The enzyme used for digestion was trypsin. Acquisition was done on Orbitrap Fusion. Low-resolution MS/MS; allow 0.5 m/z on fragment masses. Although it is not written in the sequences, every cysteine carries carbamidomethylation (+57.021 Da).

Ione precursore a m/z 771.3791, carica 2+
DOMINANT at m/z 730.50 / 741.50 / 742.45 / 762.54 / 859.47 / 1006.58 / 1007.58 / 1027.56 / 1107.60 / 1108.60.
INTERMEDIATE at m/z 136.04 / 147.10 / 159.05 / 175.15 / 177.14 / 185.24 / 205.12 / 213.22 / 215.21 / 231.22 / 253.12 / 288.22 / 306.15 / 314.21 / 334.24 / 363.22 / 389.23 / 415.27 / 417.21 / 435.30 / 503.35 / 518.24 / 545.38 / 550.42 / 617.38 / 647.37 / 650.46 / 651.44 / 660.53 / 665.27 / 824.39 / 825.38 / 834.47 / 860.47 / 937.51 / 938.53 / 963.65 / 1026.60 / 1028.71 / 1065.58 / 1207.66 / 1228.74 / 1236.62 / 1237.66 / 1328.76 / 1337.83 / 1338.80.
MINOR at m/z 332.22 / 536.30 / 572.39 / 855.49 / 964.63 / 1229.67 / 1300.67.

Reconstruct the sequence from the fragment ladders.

The precursor ion (m/z 771.3791, charge 2+) has a neutral mass of 1540.744 Da.

y series, C-terminal residue first, counted from water plus a proton (19.018):
y1 147.10: +128.08 = K/Q
y3 389.23: +242.13 = a gap that may be E + L/I, or K/Q + N (this step gives no order)
y4 503.35: +114.12 = N
y5 617.38: +114.03 = N
y6 730.50: +113.12 = L/I
y7 859.47: +128.97 = E
y8 1006.58: +147.11 = F
y9 1107.60: +101.02 = T
y10 1236.62: +129.02 = E
y11 1337.83: +101.21 = T
Interval from the last y ion to the full peptide (MH+): 203.92 = a gap that may be F + G, or G + M(+15.99) (this step gives no order)

b series read N-terminus first; origin at a proton (1.007):
b2 205.12: +204.11 = a gap that may be F + G, or G + M(+15.99) (this step gives no order)
b3 306.15: +101.03 = T
b4 435.30: +129.15 = E
b5 536.30: +101.00 = T

Sequence with mass gaps: {204.11}TETFELNN{242.13}(K/Q). Each L may be isoleucine.

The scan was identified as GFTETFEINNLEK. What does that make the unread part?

The gap of 204.11 is GF, calculated 204.090.
The gap of 242.13 is LE, calculated 242.127.
Its calculated mass is 1540.741 Da, and the precursor gives 1540.744.

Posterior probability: 0.99
Assignments: 147.10 [y(1)]; 389.23 [y(3)]; 503.35 [y(4)]; 617.38 [y(5)]; 730.50 [y(6)]; 859.47 [y(7)]; 1006.58 [y(8)]; 1107.60 [y(9)]; 1236.62 [y(10)]; 1337.83 [y(11)]; 205.12 [b(2)]; 306.15 [b(3)]; 435.30 [b(4)]; 536.30 [b(5)]; 545.38 [y(9)-H2O++]; 288.22 [b(3)-H2O]; 417.21 [b(4)-H2O]; 518.24 [b(5)-H2O]; 665.27 [b(6)-H2O]; 177.14 [a(2)]; 762.54 [precursor-H2O++]; 860.47 [y(7) M+1]; 1007.58 [y(8) M+1]; 1108.60 [y(9) M+1]; 1237.66 [y(10) M+1]; 1338.80 [y(11) M+1]